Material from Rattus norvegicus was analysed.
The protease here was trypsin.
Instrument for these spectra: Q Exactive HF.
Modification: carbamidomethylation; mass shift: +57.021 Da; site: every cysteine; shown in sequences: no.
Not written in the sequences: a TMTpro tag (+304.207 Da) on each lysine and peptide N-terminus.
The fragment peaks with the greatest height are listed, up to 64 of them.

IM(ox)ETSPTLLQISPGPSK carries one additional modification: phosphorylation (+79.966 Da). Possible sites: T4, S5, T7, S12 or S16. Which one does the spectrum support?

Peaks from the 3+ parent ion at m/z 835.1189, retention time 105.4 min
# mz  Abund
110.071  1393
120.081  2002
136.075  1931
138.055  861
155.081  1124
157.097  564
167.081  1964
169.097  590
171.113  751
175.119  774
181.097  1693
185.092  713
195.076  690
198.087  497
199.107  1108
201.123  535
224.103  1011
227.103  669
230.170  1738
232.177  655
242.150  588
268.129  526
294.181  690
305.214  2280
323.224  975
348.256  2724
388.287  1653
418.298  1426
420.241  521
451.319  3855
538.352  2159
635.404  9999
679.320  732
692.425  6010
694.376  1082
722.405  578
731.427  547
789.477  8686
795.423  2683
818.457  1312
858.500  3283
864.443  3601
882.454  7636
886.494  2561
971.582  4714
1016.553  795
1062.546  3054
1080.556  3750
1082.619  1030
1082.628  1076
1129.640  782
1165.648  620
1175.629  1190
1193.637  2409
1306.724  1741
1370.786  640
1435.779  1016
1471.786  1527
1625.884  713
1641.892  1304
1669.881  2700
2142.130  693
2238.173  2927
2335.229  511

ion(s): y3 at 635.404, y4 at 692.425 and y5 at 789.477 | fits: S12 | does not fit: S16. b7 at 1080.556, b8 at 1193.637 and b9 at 1306.724: consistent with S12, not with T7. On the basis of b5 at 882.454, b7 at 1080.556 and b8 at 1193.637, the site that fits is S12, not S5. The modification resides on S12; written in full, IM(ox)ETSPTLLQIS(ph)PGPSK.

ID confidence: 0.99
Matched peaks: 451.32 is y1, 538.35 is y2, 635.40 is y3, 692.43 is y4, 789.48 is y5, 418.30 is b1, 694.38 is b3, 795.42 is b4, 882.45 is b5, 1080.56 is b7, 1193.64 is b8, 1306.72 is b9, 858.50 is y6-H3PO4, 971.58 is y7-H3PO4, 731.43 is b4-CH4SO, 818.46 is b5-CH4SO, 864.44 is b5-H2O, 1016.55 is b7-CH4SO, 1062.55 is b7-H2O, 1129.64 is b8-CH4SO, 1175.63 is b8-H2O, 1370.79 is b10-CH4SO, 1165.65 is a8, 155.08 is int PG, 157.10 is int SP-CO, 167.08 is int SP-H2O, 171.11 is int PT-CO, 181.10 is int PT-H2O, 185.09 is int SP, 199.11 is int PT, 242.15 is int LQ, 305.21 is intact tag